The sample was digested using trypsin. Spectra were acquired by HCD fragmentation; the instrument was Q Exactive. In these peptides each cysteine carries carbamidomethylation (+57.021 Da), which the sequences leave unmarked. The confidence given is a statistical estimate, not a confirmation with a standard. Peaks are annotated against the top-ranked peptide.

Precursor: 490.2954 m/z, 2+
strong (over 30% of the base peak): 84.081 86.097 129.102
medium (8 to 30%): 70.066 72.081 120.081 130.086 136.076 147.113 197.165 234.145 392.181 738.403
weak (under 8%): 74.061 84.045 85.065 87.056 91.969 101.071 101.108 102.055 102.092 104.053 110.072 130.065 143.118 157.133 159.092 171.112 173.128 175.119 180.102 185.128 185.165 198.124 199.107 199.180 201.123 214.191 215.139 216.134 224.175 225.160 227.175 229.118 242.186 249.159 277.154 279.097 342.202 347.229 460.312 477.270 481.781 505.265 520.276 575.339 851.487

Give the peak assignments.
y1 +K 147.11; y2 +S 234.15; y3 +L 347.23; y4 +L 460.31; y5 +D 575.34; y6 +Y 738.40; y7 +L 851.49; b2 +KL 242.19; b4 +YD 520.28; y1-H2O 129.10; y1-NH3 130.09; y2-H2O 216.13; b2-H2O 224.18; b2-NH3 225.16; a1 101.11; a2 214.19; prec-NH3++ 481.78; int. DLL 342.20; int. LYD 392.18; int. LYDL 505.27; imm(K-NH3) 84.08; imm(L/I) 86.10; imm(Y) 136.08

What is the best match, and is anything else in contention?
1) KLYDLLSK [0.99]

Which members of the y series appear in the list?
y1, y2, y3, y4, y5, y6 and y7.

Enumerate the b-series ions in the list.
b2 and b4.

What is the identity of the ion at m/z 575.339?
The ion y5 accounts for m/z 575.339: the last 5 residues (DLLSK), charge 1+.

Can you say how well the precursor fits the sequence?
Compared with the calculated m/z (490.2948), the error amounts to +1.3 ppm.